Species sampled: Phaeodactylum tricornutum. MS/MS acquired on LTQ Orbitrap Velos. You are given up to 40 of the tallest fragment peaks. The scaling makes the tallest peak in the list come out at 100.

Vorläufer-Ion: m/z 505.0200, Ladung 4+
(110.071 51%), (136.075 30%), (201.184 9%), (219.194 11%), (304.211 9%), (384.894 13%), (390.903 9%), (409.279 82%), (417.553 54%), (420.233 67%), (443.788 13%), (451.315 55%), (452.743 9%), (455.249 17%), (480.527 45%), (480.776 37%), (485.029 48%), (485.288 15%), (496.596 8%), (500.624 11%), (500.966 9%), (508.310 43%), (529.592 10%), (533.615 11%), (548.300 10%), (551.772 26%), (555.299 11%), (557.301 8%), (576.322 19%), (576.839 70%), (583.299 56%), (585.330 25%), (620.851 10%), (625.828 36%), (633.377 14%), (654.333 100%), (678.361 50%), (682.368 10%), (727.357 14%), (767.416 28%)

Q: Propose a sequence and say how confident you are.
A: {"[iTRAQ8plex]-DYAIHES[Phospho]PIRK[iTRAQ8plex]": "high"}

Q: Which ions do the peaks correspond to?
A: 110.07 -> imm(H); 136.08 -> imm(Y); 304.21 -> y2++; 409.28 -> y4++; 417.55 -> y7+++; 420.23 -> b1; 443.79 -> y5-H3PO4++; 451.32 -> y1; 452.74 -> b5++; 455.25 -> y8+++; 480.53 -> prec-H3PO4++++; 480.78 -> prec-H3PO4++++ 13C; 508.31 -> y6-H3PO4++; 548.30 -> y6-H2O++; 551.77 -> b7-H3PO4++; 555.30 -> a2; 557.30 -> y6++; 576.84 -> y7-H3PO4++; 583.30 -> b2; 625.83 -> y7++; 633.38 -> y8-H3PO4++; 654.33 -> b3; 682.37 -> y8++; 767.42 -> b4

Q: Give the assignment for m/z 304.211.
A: The ion y2++ accounts for m/z 304.211: the last 2 residues (RK), charge 2+.

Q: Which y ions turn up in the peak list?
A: y1, y2, y4, y6, y7 and y8.

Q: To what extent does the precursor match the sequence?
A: Using the theoretical m/z of 505.0237, one obtains an error of -7.2 ppm.

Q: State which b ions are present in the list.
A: b1, b2, b3, b4 and b5.